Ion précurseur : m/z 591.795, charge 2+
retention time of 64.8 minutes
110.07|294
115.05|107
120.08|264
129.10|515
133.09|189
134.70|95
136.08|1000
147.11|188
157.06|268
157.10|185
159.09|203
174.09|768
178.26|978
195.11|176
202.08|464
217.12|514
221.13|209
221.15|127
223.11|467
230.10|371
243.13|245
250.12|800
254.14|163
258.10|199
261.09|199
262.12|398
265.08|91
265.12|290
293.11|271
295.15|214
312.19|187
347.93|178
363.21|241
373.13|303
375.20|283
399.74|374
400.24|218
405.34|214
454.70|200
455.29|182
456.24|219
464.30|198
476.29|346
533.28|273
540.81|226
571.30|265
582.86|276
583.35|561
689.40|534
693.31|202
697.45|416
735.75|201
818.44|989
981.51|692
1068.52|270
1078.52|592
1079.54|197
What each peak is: 147.11 (y1), 250.12 (y2), 363.21 (y3), 476.29 (y4), 689.40 (y6), 818.44 (y7), 981.51 (y8), 1068.52 (y9), 202.08 (b2), 129.10 (y1-H2O), 174.09 (a2), 456.24 (int(ENVL)), 136.08 (Imm-Y)
Best candidate: NSYENVLICK [very high]
Calculated monoisotopic mass: 1181.5751 Da
Explained intensity: 37%
Backbone bonds with an ion: 8 of 9
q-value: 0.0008
From protein: Linker for activation of T-cells family member 2 (LAT2, Q9GZY6)
Residues: 134-143
Organism: Homo sapiens

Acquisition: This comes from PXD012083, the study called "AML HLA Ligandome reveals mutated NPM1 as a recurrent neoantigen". Taxon: Homo sapiens. Conditions of this sample: clinical group: acute myeloid leukemia; extract: HLA-bound peptides (immunoprecipitation). No digest: the peptides were measured without adding a protease. Fragmentation = HCD.